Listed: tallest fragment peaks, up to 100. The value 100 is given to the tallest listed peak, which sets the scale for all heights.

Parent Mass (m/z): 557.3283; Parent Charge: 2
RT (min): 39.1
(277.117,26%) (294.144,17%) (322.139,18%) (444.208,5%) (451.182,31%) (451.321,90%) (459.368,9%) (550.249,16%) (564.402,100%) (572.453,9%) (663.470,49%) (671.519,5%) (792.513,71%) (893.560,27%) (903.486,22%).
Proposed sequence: GYTEVLK[+304.2071] [0.99]
Modified residues: a TMTpro tag on K7
Chemical formula: C45[13C]7H85N9[15N]2O15
Monoisotopic mass: 1112.6402 Da
Cleavages seen: 5 of 6
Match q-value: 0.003
Species: Homo sapiens
Neutral mass: 1112.642 Da
Peak identities: 451.32 y(1) | 564.40 y(2) | 663.47 y(3) | 792.51 y(4) | 893.56 y(5) | 322.14 b(3) | 451.18 b(4) | 550.25 b(5) | 294.14 a(3)

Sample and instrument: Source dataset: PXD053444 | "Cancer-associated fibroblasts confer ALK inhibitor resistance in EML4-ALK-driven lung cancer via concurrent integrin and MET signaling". Sample organism: Homo sapiens. Sample conditions: run type: fraction series; extract: whole proteome (no phospho-enrichment); tmt channels: vehicle (DMSO) or ALK inhibitor (AL1), monoculture or coculture with fibroblasts, 4 replicates each; fraction: 07. Cleavage enzyme: trypsin. Run on Q Exactive.